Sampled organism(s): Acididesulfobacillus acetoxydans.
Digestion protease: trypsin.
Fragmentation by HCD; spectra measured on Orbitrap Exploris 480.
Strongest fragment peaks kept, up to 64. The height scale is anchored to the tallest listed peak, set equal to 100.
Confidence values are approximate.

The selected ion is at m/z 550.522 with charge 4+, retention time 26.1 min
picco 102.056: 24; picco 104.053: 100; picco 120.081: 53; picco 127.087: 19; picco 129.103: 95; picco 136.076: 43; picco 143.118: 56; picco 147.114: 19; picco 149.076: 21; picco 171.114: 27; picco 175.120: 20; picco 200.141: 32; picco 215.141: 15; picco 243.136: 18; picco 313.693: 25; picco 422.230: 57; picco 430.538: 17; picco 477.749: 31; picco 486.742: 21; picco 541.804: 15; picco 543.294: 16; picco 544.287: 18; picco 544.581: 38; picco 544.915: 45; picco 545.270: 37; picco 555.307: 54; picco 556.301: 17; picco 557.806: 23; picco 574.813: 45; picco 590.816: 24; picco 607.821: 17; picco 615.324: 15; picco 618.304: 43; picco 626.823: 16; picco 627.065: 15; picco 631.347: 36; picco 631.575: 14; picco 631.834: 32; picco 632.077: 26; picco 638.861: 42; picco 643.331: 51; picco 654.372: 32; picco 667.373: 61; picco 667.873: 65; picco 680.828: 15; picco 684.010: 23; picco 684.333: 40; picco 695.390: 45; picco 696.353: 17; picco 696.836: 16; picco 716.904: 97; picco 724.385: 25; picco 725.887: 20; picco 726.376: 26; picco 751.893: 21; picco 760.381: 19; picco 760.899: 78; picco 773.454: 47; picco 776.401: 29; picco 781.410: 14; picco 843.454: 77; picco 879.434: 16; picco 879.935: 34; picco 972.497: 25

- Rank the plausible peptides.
    MQEKYSFAEIEPKWQER [99%]

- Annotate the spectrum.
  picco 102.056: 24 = Imm-E; picco 104.053: 100 = Imm-M; picco 120.081: 53 = Imm-F; picco 127.087: 19 = unassigned; picco 129.103: 95 = unassigned; picco 136.076: 43 = Imm-Y; picco 143.118: 56 = unassigned; picco 147.114: 19 = unassigned; picco 149.076: 21 = unassigned; picco 171.114: 27 = unassigned; picco 175.120: 20 = y1; picco 200.141: 32 = unassigned; picco 215.141: 15 = unassigned; picco 243.136: 18 = unassigned; picco 313.693: 25 = unassigned; picco 422.230: 57 = y6++; picco 430.538: 17 = unassigned; picco 477.749: 31 = y7-H2O++; picco 486.742: 21 = unassigned; picco 541.804: 15 = unassigned; picco 543.294: 16 = y8++; picco 544.287: 18 = unassigned; picco 544.581: 38 = unassigned; picco 544.915: 45 = unassigned; picco 545.270: 37 = unassigned; picco 555.307: 54 = unassigned; picco 556.301: 17 = unassigned; picco 557.806: 23 = unassigned; picco 574.813: 45 = unassigned; picco 590.816: 24 = unassigned; picco 607.821: 17 = y9++; picco 615.324: 15 = unassigned; picco 618.304: 43 = y4; picco 626.823: 16 = unassigned; picco 627.065: 15 = unassigned; picco 631.347: 36 = unassigned; picco 631.575: 14 = unassigned; picco 631.834: 32 = unassigned; picco 632.077: 26 = unassigned; picco 638.861: 42 = unassigned; picco 643.331: 51 = y10++; picco 654.372: 32 = unassigned; picco 667.373: 61 = unassigned; picco 667.873: 65 = unassigned; picco 680.828: 15 = unassigned; picco 684.010: 23 = unassigned; picco 684.333: 40 = unassigned; picco 695.390: 45 = unassigned; picco 696.353: 17 = unassigned; picco 696.836: 16 = unassigned; picco 716.904: 97 = unassigned; picco 724.385: 25 = unassigned; picco 725.887: 20 = unassigned; picco 726.376: 26 = unassigned; picco 751.893: 21 = unassigned; picco 760.381: 19 = y12++; picco 760.899: 78 = unassigned; picco 773.454: 47 = unassigned; picco 776.401: 29 = unassigned; picco 781.410: 14 = unassigned; picco 843.454: 77 = y6; picco 879.434: 16 = unassigned; picco 879.935: 34 = unassigned; picco 972.497: 25 = y7

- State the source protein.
  Leucine--tRNA ligase (leuS, A0A8S0VVF4), residues 1 to 17.